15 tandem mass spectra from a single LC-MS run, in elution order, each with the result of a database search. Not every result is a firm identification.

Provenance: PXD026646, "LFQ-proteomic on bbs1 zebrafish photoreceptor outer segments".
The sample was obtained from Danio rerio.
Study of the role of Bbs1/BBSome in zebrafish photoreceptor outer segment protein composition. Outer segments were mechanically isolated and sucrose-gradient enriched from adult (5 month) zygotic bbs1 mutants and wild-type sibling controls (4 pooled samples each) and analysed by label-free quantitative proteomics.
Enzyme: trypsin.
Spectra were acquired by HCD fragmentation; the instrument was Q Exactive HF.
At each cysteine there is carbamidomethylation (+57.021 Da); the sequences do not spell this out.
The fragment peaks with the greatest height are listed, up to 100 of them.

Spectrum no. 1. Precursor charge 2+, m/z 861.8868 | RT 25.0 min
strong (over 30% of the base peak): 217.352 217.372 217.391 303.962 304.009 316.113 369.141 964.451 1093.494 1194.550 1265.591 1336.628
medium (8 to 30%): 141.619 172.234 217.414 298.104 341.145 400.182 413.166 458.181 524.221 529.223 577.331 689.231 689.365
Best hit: EDAAAATETTN(+0.98)DTAAAAK
ID confidence: 75%
Runners-up: -
Explained peaks: b3-H2O = 298.10 | b3 = 316.11 | b4-H2O = 369.14 | b5 = 458.18 | b6 = 529.22 | y10 = 964.45 | y11 = 1093.49 | y12 = 1194.55 | y13 = 1265.59 | y14 = 1336.63

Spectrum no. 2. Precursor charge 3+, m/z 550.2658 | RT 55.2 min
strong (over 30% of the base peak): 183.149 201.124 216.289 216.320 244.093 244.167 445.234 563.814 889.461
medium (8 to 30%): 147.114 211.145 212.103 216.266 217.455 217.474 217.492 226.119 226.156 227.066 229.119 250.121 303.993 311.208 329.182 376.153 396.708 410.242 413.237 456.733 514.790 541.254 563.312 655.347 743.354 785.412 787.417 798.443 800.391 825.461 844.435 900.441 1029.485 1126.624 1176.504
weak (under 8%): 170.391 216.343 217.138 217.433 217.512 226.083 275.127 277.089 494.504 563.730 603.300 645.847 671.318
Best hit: DIM(+15.99)EDAIEDKLDPK as its M+1 isotope
ID confidence: 99%
Runners-up: -
Explained peaks: y1 = 147.11 | a2 = 201.12 | y2-H2O = 226.16 | b2 = 229.12 | y2 = 244.17 | b3 = 376.15 | y9^2+ = 514.79 | y7 = 844.44 | b10 = 1176.50

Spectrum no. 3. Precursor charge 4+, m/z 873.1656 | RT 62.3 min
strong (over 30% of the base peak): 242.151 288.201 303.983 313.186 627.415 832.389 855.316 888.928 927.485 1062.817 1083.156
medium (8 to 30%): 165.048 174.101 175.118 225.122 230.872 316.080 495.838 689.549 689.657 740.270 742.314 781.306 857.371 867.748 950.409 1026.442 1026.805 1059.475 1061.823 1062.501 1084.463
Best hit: IQAVNDFGHGPESNM(+15.99)VIGYSGEDKPSAAPTDLR as its M+1 isotope
ID confidence: 55%
Runners-up: -
Explained peaks: y1 = 175.12 | b2-NH3 = 225.12 | b2 = 242.15 | y2 = 288.20 | b3 = 313.19 | y16^2+ = 832.39 | y17^2+ = 888.93 | y9 = 927.49 | y29^3+ = 1026.44 | y30^3+ = 1059.48 | y31^3+ = 1083.16

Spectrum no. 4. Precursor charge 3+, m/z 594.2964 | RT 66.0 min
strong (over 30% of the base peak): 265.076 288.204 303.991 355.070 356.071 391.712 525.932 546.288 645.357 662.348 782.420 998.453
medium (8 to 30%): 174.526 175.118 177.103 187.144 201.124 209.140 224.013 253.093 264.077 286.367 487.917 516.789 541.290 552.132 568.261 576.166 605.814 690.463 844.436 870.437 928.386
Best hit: GFDHLEGLEHVEEIR as its M+1 isotope
ID confidence: 99%
Runners-up: -
Explained peaks: y1 = 175.12 | a2 = 177.10 | internal DH = 253.09 | y2 = 288.20 | y6^2+ = 391.71 | y13^3+ = 525.93 | y9^2+ = 541.29 | y4 = 546.29 | b10^2+ = 568.26 | y10^2+ = 605.81 | y5 = 645.36 | y11^2+ = 662.35 | y6 = 782.42 | b9 = 998.45

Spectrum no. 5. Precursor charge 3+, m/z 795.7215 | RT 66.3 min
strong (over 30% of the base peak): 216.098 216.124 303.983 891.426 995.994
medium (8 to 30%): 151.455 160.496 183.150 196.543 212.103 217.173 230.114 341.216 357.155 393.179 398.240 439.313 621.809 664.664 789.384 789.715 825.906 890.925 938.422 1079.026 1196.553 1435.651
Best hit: QTYPIMGENNPLHNNVYGPPK as its M+2 isotope
ID confidence: 85%
Runners-up: -
Explained peaks: b2-H2O = 212.10 | b2 = 230.11 | y3 = 341.22 | b3 = 393.18 | y4 = 398.24 | p-NH3^3+ = 789.38 | p-NH3^3+ iso1 = 789.72 | y16^2+ = 890.93 | y16^2+ iso1 = 891.43 | y18^2+ = 995.99

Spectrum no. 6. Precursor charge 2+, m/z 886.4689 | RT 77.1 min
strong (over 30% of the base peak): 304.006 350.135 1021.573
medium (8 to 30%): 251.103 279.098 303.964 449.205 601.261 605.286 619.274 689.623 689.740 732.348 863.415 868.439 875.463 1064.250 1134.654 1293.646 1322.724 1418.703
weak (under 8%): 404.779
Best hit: DYAVSTIPVEEGLHLK as its M+1 isotope
ID confidence: 90%
Runners-up: -
Explained peaks: a2 = 251.10 | b2 = 279.10 | b3 = 350.14 | b4 = 449.21 | b6-H2O = 619.27 | y9 = 1021.57 | y10 = 1134.65 | y12 = 1322.72

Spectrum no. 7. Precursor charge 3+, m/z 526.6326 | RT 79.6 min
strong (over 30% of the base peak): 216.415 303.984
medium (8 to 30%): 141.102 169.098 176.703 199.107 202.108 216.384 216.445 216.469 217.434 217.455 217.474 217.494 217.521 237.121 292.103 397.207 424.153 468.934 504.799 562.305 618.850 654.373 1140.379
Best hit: ATPALDLNAATHLIR as its M+1 isotope
ID confidence: 85%
Runners-up: -
Explained peaks: y13^3+ = 468.93 | y9^2+ = 504.80 | y10^2+ = 562.31 | y11^2+ = 618.85 | y12^2+ = 654.37

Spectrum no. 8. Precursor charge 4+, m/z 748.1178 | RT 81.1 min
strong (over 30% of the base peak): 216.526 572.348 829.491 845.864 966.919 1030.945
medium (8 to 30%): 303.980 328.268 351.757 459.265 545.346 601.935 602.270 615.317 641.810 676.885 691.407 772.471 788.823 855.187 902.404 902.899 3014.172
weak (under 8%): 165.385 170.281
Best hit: RVTNDARENEM(+15.99)DENLEQVGSIIGNLR as its M+1 isotope
ID confidence: 90%
Runners-up: -
Explained peaks: y4 = 459.27 | y5 = 572.35 | b15^3+ = 601.94 | b15^3+ iso1 = 602.27 | y7 = 772.47 | b13^2+ = 788.82 | y8 = 829.49 | b14^2+ = 845.86 | b15^2+ = 902.40 | b15^2+ iso1 = 902.90 | b16^2+ = 966.92 | b17^2+ = 1030.95

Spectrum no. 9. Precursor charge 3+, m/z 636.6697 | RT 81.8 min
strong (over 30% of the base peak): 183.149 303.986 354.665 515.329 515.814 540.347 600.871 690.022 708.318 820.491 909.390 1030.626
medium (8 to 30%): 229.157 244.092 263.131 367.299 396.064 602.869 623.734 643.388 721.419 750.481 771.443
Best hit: KQGLLPLTFSNPADYDK as its M+1 isotope
ID confidence: 90%
Runners-up: -
Explained peaks: y6^2+ = 354.67 | b5 = 540.35 | y6 = 708.32 | b7 = 750.48 | y8 = 909.39

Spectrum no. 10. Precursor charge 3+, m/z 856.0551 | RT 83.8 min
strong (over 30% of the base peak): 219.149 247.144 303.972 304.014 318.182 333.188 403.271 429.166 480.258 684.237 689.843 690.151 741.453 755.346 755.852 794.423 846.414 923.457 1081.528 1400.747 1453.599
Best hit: FVAISDMYEPTDDGTESQVFASR as its M+1 isotope
ID confidence: 90%
Runners-up: -
Explained peaks: a2 = 219.15 | b2 = 247.14 | b3 = 318.18 | y3 = 333.19 | y4 = 480.26 | y14^2+ = 755.35 | y14^2+ iso1 = 755.85 | y7 = 794.42 | y8 = 923.46 | y10 = 1081.53

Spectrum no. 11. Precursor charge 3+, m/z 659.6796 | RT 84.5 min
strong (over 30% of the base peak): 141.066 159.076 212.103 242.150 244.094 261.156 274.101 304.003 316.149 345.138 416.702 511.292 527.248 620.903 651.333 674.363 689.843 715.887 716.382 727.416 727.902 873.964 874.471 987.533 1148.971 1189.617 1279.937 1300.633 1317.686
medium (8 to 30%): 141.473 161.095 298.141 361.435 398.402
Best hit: GTADSILQSDLSLYHLNK as its M+2 isotope
ID confidence: 99%
Runners-up: -
Explained peaks: b2-H2O = 141.07 | b2 = 159.08 | b3-H2O = 212.10 | internal LQ = 242.15 | y2 = 261.16 | internal ADS = 274.10 | internal DSI-H2O = 298.14 | internal DSI = 316.15 | b4 = 345.14 | y4 = 511.29 | b6-H2O = 527.25 | y5 = 674.36 | y12^2+ = 715.89 | y12^2+ iso1 = 716.38 | y7 = 874.47 | y10 = 1189.62 | y11-NH3 = 1300.63 | y11 = 1317.69

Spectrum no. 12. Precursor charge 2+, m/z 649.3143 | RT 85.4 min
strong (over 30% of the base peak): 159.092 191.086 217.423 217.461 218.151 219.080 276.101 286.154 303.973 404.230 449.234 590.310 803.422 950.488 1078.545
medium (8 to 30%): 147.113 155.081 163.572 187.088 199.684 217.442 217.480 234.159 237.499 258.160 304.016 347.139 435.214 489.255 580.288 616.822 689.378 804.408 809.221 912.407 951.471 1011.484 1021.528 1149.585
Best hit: M(+15.99)AGAFNVWWAK as its M+1 isotope
ID confidence: 99%
Runners-up: -
Explained peaks: y1 = 147.11 | b2-CH4SO = 155.08 | imm W = 159.09 | a2 = 191.09 | y2 = 218.15 | b2 = 219.08 | internal VW-CO = 258.16 | b3 = 276.10 | internal VW = 286.15 | b4 = 347.14 | y3 = 404.23 | y4 = 590.31 | y5 = 689.38 | y6 = 803.42 | y7 = 950.49 | y8 = 1021.53 | y9 = 1078.55 | y10 = 1149.59

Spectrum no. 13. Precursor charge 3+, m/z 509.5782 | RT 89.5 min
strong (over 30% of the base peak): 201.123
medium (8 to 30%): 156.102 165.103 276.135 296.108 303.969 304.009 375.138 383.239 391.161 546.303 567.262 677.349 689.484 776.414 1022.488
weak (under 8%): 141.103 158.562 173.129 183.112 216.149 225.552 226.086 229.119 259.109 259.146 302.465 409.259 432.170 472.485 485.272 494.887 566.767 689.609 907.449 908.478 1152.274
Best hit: DIFQDMVMYHVK as its M+1 isotope
ID confidence: 99%
Runners-up: -
Explained peaks: a2 = 201.12 | b2 = 229.12 | internal FQ = 276.14 | y3 = 383.24 | internal FQD = 391.16 | internal MYH = 432.17 | y4 = 546.30 | y9-H2O^2+ = 566.77 | y9-NH3^2+ = 567.26 | y5 = 677.35 | y6 = 776.41 | y7 = 907.45 | y8 = 1022.49

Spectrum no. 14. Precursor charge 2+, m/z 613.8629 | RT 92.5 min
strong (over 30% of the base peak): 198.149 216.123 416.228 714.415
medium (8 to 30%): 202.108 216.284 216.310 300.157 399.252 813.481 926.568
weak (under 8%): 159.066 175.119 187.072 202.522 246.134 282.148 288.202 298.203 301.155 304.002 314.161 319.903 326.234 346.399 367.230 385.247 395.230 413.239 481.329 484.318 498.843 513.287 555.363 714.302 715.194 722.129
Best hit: EGLLVPLSELR as its M+1 isotope
ID confidence: 99%
Runners-up: -
Explained peaks: y1 = 175.12 | b2 = 187.07 | b3-H2O = 282.15 | y2 = 288.20 | b3 = 300.16 | a4 = 385.25 | b4-H2O = 395.23 | b4 = 413.24 | y6 = 714.42 | y7 = 813.48 | y8 = 926.57

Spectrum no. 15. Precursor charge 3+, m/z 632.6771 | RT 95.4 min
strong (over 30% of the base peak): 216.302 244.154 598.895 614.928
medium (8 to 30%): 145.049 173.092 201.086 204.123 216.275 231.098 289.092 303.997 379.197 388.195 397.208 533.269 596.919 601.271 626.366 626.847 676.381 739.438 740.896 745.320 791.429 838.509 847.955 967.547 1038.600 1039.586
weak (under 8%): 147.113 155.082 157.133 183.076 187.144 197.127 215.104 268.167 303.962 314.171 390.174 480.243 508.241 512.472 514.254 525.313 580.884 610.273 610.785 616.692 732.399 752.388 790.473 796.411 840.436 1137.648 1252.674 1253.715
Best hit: EALTEVDVAEVLTHQLK as its M+1 isotope
ID confidence: 99%
Runners-up: -
Explained peaks: y1 = 147.11 | a2 = 173.09 | b2-H2O = 183.08 | b2 = 201.09 | b3 = 314.17 | b4-H2O = 397.21 | y4 = 525.31 | y5 = 626.37 | y11^2+ = 626.85 | y12^2+ = 676.38 | y13-NH3^2+ = 732.40 | y6 = 739.44 | y13^2+ = 740.90 | y14^2+ = 791.43 | y7 = 838.51 | y15^2+ = 847.96 | y8 = 967.55 | y9 = 1038.60 | y10 = 1137.65 | y11 = 1252.67